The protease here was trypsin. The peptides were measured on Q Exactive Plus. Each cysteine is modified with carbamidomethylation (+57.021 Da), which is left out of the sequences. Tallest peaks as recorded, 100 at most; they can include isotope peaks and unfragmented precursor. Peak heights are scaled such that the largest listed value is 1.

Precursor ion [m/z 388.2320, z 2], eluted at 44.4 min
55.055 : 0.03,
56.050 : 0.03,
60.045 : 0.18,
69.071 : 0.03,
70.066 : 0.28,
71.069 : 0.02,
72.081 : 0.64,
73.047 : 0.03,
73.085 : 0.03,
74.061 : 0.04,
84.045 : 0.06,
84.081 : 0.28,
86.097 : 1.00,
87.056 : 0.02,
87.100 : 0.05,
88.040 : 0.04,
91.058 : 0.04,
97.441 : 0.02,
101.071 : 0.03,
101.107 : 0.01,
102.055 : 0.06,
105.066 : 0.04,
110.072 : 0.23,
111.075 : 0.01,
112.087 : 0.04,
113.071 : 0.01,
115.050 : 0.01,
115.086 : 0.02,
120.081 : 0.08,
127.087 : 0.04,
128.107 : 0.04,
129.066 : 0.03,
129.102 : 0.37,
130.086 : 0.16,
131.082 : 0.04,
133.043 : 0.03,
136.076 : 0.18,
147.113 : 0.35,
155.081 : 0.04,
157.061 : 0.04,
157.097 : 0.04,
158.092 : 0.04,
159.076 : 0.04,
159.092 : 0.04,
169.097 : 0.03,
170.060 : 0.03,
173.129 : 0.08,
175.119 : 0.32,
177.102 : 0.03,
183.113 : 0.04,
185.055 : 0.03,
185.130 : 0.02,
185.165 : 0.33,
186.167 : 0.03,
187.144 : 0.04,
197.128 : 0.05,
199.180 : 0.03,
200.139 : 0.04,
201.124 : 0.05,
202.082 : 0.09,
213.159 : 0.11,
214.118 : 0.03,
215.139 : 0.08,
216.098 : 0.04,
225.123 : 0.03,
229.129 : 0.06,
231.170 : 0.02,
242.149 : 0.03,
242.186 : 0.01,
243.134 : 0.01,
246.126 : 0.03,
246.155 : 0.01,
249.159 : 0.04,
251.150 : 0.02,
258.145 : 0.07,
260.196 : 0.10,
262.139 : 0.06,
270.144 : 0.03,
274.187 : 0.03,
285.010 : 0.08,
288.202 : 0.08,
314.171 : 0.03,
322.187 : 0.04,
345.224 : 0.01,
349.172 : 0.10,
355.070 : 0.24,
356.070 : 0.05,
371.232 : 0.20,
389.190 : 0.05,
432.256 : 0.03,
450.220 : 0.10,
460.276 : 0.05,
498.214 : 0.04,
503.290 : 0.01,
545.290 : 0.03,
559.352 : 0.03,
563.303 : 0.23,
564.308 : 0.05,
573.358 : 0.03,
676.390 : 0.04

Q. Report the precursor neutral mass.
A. Neutral mass: 774.449 Da; formula: (m/z − 1.00728) × 2.

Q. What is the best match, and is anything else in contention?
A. VLLTSDK (confident)

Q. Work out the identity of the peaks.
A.
147.113	y1
262.139	y2
349.172	y3
450.220	y4
563.303	y5
676.390	y6
213.159	b2
129.102	y1-H2O
130.086	y1-NH3
545.290	y5-H2O
185.165	a2
60.045	imm. S
72.081	imm. V
74.061	imm. T
84.081	imm. K-NH3
86.097	imm. L/I
88.040	imm. D
101.107	imm. K
73.085	imm. V M+1
87.100	imm. L/I M+1
186.167	a2 M+1
564.308	y5 M+1